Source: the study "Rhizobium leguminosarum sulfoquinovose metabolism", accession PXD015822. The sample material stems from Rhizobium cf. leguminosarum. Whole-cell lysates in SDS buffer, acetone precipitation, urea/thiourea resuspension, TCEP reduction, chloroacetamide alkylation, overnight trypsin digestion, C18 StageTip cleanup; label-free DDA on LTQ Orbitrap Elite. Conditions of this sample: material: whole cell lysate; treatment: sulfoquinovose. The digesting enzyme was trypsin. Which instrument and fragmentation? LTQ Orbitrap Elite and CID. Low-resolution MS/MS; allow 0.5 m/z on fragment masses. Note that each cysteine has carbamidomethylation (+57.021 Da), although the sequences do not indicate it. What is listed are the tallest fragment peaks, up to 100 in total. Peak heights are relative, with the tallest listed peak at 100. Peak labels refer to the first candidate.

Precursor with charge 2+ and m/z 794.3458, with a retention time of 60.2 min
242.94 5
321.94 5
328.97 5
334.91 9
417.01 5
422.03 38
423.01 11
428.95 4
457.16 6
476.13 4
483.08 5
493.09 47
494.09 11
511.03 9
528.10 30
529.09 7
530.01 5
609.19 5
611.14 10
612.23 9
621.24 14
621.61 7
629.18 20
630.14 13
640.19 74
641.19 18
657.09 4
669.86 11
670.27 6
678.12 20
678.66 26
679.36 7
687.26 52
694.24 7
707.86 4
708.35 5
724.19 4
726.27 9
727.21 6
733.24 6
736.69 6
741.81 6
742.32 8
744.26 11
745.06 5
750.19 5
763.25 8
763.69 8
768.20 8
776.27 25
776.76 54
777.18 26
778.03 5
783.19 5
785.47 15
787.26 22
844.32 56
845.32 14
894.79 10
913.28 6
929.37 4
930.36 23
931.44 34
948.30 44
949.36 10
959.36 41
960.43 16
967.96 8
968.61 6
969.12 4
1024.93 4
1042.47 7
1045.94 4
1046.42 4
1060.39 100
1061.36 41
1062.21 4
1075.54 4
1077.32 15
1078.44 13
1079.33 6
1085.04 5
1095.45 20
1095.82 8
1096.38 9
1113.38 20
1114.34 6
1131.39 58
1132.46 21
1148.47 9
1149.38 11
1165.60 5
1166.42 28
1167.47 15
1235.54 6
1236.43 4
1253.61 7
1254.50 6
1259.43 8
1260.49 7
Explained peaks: 422.03 (y3 +SCR), 493.09 (y4 +A), 640.19 (y5 +F), 787.26 (y6 +F), 844.32 (y7 +G), 959.36 (y8 +D), 1060.39 (y9 +T), 1131.39 (y10 +A), 1259.43 (y11 +Q), 687.26 (y12^2+ +N), 736.69 (y13^2+ +V), 328.97 (b3 +DVN), 457.16 (b4 +Q), 528.10 (b5 +A), 629.18 (b6 +T), 744.26 (b7 +D), 948.30 (b9 +GF), 1095.45 (b10 +F), 1166.42 (b11 +A), 476.13 (y4-17), 1113.38 (y10-18), 511.03 (b5-17), 611.14 (b6-18), 726.27 (b7-18), 783.19 (b8-18), 930.36 (b9-18), 1077.32 (b10-18), 1148.47 (b11-18), 1149.38 (b11-17), 1235.54 (b12-18), 785.47 (p-18^2+), 423.01 (y3 M+1), 494.09 (y4 M+1), 529.09 (b5 M+1), 641.19 (y5 M+1), 745.06 (b7 M+1), 845.32 (y7 M+1), 949.36 (b9 M+1), 960.43 (y8 M+1), 1061.36 (y9 M+1), 1132.46 (y10 M+1), 1167.47 (b11 M+1), 1260.49 (y11 M+1)
Candidate peptides: {"DVNQATDGFFASCR": "high"}
Modifications: only the fixed ones
Formula: C66H98N20O24S
Theoretical neutral mass: 1586.6784 Da
Mass error: -0.8 ppm
Explained intensity: 66%
Observed mass: 1586.677 Da
Order taken from the database: S12-R14